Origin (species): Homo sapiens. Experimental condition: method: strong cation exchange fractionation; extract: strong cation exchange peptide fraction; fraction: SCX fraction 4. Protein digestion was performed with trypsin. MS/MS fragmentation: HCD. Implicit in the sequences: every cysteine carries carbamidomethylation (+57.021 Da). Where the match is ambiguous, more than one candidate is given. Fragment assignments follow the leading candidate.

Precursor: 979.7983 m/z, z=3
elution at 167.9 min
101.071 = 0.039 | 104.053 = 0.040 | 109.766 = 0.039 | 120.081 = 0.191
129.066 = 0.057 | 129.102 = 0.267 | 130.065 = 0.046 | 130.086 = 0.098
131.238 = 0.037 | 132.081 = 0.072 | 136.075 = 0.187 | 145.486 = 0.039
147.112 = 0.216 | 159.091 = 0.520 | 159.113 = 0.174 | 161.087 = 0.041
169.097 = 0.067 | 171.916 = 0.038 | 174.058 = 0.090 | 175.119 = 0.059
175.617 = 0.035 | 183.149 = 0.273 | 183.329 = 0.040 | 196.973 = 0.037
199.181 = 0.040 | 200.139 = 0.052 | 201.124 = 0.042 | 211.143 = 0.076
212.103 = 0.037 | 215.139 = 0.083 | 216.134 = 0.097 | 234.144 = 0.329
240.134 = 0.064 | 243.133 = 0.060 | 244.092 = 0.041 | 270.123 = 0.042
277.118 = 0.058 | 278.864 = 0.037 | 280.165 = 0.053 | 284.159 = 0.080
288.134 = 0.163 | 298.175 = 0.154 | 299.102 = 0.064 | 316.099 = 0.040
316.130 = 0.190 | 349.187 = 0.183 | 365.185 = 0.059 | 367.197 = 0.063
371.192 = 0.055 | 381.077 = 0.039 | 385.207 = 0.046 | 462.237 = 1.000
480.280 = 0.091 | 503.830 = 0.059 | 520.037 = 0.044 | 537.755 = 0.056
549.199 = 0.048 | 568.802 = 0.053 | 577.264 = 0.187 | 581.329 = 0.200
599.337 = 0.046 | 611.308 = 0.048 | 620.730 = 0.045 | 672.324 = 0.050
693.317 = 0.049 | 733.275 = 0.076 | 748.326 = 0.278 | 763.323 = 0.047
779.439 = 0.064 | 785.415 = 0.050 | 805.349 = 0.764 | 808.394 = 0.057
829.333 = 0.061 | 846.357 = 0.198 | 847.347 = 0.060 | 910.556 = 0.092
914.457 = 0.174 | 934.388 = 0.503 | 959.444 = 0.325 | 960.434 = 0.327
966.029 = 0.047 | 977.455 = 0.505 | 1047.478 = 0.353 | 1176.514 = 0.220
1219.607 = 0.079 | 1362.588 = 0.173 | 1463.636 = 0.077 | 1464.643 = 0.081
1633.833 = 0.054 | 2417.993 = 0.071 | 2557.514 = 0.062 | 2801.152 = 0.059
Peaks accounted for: 147.11 -> y(1), 234.14 -> y(2), 365.19 -> y(3), 462.24 -> y(4), 577.26 -> y(5), 748.33 -> y(7), 805.35 -> y(8), 934.39 -> y(9), 1047.48 -> y(10), 1176.51 -> y(11), 1362.59 -> y(12), 1463.64 -> y(13), 763.32 -> b(7), 977.46 -> b(9), 129.10 -> y(1)-H2O, 130.09 -> y(1)-NH3, 216.13 -> y(2)-H2O, 846.36 -> b(8)-H2O, 847.35 -> b(8)-NH3, 959.44 -> b(9)-H2O, 960.43 -> b(9)-NH3, 183.15 -> int IP-CO, 201.12 -> int IS, 211.14 -> int IP, 215.14 -> int TI, 243.13 -> int EL, 244.09 -> int EGG, 270.12 -> int TW-H2O, 280.17 -> int PIS-H2O, 288.13 -> int TW, 298.18 -> int PIS, 316.13 -> int WE, 385.21 -> int PISS, 599.34 -> int PISSLT, 104.05 -> M immonium, 120.08 -> F immonium, 159.09 -> W immonium, 1464.64 -> y(13) M+1
Best match: IGEDFSNTIPISSLTWELEGGNDPMSK (very high)
Theoretical neutral mass: 2936.3750 Da
Backbone bonds with an ion: 14 of 26
Protein: Nucleolar protein 8 (NOL8, Q76FK4)
Location: 178-204
Species: Homo sapiens
Measured neutral mass: 2936.373 Da
Order not fixed by the main ion series: I1-N7, T8-I9, P10-L14, G21-N22